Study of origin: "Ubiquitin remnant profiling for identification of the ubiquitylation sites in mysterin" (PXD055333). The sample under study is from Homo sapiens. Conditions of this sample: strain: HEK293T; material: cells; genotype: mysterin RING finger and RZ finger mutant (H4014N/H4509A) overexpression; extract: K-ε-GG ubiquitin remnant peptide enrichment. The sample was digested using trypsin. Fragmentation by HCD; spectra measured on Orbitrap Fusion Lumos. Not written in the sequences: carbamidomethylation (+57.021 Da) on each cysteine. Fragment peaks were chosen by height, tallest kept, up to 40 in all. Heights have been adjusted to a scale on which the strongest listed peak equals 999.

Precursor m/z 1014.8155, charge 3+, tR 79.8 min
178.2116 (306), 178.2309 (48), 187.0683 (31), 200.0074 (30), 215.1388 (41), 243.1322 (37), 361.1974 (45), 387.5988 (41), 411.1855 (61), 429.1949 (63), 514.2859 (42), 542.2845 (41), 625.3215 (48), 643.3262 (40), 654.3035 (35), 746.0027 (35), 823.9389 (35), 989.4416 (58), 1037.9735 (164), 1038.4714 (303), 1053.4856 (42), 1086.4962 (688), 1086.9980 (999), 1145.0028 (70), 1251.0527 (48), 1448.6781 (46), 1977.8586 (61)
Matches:
* ELADITLDPPPNCSAGPK[GG]GDNIYEWR (0.90)
Mods: a diglycine remnant of ubiquitin on K18 | Calculated mass: 3041.4189 Da | Intensity explained: 81% | Order not fixed by the main ion series: E1-L2, A3-D4, L7-D8, P11-A15, G16-E24, W25-R26
Explained peaks: y2 at 361.20; y11 at 1448.68; y16 at 1977.86; y16^2 at 989.44; y17^2 at 1037.97; y18^2 at 1086.50; y21^2 at 1251.05; b2 at 243.13; b4 at 429.19; b5 at 542.28; b6 at 643.33; b4-18 at 411.19; b6-18 at 625.32; a2 at 215.14; a5 at 514.29; internal AD at 187.07; y17^2 isotope at 1038.47; y18^2 isotope at 1087.00